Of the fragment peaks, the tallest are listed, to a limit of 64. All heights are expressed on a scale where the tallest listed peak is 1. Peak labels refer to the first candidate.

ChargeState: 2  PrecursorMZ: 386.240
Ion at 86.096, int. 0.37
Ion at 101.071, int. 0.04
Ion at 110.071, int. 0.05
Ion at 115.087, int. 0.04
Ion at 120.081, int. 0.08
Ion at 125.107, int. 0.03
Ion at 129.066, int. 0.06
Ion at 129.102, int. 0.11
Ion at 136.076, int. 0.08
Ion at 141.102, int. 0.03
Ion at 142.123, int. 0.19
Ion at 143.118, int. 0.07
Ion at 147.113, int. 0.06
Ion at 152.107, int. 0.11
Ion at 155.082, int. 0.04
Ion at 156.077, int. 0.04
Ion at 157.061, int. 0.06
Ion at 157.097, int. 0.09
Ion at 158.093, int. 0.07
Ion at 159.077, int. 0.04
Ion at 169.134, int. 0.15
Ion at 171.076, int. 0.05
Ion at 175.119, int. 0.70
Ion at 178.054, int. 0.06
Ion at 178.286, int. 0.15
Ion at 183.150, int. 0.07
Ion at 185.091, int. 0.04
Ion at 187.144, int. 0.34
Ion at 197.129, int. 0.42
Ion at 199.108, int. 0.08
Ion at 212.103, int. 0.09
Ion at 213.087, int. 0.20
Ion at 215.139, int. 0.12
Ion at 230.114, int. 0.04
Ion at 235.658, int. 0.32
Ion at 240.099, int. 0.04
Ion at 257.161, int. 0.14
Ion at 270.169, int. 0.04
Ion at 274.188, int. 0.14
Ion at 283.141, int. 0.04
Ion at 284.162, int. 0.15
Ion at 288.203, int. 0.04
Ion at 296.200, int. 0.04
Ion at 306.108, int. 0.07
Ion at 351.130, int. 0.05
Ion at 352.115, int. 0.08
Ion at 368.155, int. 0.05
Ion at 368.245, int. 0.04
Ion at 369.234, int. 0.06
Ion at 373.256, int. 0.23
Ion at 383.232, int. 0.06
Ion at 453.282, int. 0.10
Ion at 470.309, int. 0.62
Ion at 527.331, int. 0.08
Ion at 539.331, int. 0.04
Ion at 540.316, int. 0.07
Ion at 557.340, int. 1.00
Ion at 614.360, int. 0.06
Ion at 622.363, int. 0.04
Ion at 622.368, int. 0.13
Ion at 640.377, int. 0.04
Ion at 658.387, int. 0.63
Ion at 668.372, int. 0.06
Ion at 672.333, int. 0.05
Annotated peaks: immonium L/I = 86.096, internal SP-CO = 157.097, y1-NH3 = 158.093, y1 = 175.119, internal SP = 185.091, a2 = 187.144, b2-H2O = 197.129, b2 = 215.139, y4 2+ = 235.658, y2-NH3 = 257.161, y5-H2O 2+ = 270.169, y2 = 274.188, b3-H2O = 284.162, y3 = 373.256, internal SPVV = 383.232, y4-NH3 = 453.282, y4 = 470.309, y5-H2O = 539.331, y5-NH3 = 540.316, y5 = 557.340, y6-H2O = 640.377, y6 = 658.387
Potential peptides: {"LTSPVVR": "99%"}
Monoisotopic mass: 770.4650 Da | Bond coverage: 6 of 6 | Source protein: Interleukin enhancer-binding factor 3 (Ilf3, Q9Z1X4) | Species: Mus musculus | Neutral mass: 770.465 Da | Cleavage: one end was not made by the enzyme

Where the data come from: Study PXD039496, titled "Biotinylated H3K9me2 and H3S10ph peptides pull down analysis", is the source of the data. The sample was sourced from Mus musculus. Experimental condition: strain: EGFP-SSC cell line; material: spermatogonial stem cell lysate; treatment: H3S10ph peptide bait; time: 48 h differentiation co-culture; extract: biotin-streptavidin peptide pull-down, on-bead digest. The proteins were cleaved with trypsin. The instrument in this experiment was Orbitrap Fusion Lumos. Peaks come from MaxQuant's processed lists, in which most multiply charged fragments are given as 1+.